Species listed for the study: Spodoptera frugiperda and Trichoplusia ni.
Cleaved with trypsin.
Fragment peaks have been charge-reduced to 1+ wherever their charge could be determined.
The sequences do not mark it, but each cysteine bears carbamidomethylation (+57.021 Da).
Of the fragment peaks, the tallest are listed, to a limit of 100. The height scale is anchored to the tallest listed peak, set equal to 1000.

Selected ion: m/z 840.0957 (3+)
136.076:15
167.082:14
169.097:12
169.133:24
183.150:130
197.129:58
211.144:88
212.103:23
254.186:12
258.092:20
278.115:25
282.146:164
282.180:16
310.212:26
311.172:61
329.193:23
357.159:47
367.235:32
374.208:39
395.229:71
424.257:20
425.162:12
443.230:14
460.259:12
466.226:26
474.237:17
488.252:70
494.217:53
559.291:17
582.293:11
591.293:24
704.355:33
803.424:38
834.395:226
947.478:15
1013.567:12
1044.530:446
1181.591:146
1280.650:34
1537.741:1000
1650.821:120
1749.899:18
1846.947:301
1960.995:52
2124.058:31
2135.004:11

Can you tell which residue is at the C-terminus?
Arginine, i.e. R.

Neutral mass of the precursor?
2517.265 Da, calculated as (m/z − 1.00728) × 3.

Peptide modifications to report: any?
Yes, the peptide bears acetylation on the N-terminus.

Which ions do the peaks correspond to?
329.19 is y3; 834.40 is y8; 947.48 is y9; 474.24 is y9(2+); 1044.53 is y10; 1181.59 is y11; 591.29 is y11(2+); 1280.65 is y12; 1537.74 is y14; 1650.82 is y15; 1749.90 is y16; 1846.95 is y17; 1961.00 is y18; 2124.06 is y19; 282.15 is b3; 395.23 is b4; 167.08 is b2-H2O; 367.24 is a4; 169.10 is internal AP; 169.13 is internal PV-CO; 183.15 is internal PI-CO; 197.13 is internal PV; 211.14 is internal PI; 212.10 is internal NP; 258.09 is internal PC; 278.12 is internal YN; 282.18 is internal API; 310.21 is internal PVI; 311.17 is internal NPV; 357.16 is internal PCV; 374.21 is internal PIY; 424.26 is internal NPVI; 488.25 is internal PIYN; 494.22 is internal PCVH; 704.36 is internal PCVHPI; 136.08 is immonium Y

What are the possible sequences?
(ac)-AAPIYNPVIPCVHPIPGGMYPGR (99%)

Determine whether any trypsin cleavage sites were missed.
It has none.

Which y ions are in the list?
y3, y8, y9, y10, y11, y12, y14, y15, y16, y17, y18 and y19.

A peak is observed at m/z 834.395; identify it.
The identity of the m/z 834.395 peak is y8: the last 8 residues (PGGMYPGR), charge 1+.

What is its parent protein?
Galectin (LOC113507075, A0A7E5WXZ8, Trichoplusia ni), residues 2 to 24.